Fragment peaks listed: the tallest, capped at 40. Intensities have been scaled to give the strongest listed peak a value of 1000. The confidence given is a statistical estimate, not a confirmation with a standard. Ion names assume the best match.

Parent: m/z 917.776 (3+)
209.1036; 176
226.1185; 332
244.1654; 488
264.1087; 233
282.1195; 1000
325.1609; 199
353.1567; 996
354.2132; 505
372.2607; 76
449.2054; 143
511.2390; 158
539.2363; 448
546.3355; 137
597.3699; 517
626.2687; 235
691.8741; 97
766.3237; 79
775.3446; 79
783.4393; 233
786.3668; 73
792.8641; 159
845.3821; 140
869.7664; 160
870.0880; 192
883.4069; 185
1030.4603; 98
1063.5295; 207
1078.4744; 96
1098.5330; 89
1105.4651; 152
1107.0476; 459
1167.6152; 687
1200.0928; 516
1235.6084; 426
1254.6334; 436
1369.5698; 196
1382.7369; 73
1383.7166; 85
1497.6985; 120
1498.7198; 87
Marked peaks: 244.1654 = y2 +PK; 372.2607 = y3 +K; 597.3699 = y5 +PQ; 783.4393 = y7 +GE; 1167.6152 = y10 +PTW; 1382.7369 = y12 +KS; 691.8741 = y12^2+; 1063.5295 = y19^2+; 1107.0476 = y20^2+ +S; 1200.0928 = y21^2+ +W; 1235.6084 = y22^2+ +A; 282.1195 = b3 +SGH; 353.1567 = b4 +A; 539.2363 = b5 +W; 626.2687 = b6 +S; 883.4069 = b9 +GTV; 1369.5698 = b13; 792.8641 = b15^2+ +KS; 1098.5330 = y20-17^2+; 264.1087 = b3-18; 766.3237 = b8-18; 325.1609 = a4; 511.2390 = a5; 209.1036 = int. HA; 226.1185 = int. PQ; 354.2132 = int. PQK
Interpretation: SGHAWSGTVNQEDKSPTWGEPQKPK
Confidence: 0.99
Modified residues: none; Molecular formula: C120H179N35O40; Monoisotopic mass: 2750.3049 Da; Backbone bonds with an ion: 11 of 24; Source protein: Trinucleotide repeat-containing gene 6C protein (Tnrc6c, Q3UHC0)

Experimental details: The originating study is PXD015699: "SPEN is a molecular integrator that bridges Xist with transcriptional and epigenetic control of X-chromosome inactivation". organism=Mus musculus. Nuclear extracts from 50 million cells, sonication and Benzonase digestion, overnight GFP-trap magnetic agarose immunoprecipitation, five washes. The sample: material: nuclear extract; extract: GFP-trap immunoprecipitate. Protease: trypsin. Which instrument and fragmentation? Q Exactive HF-X and HCD.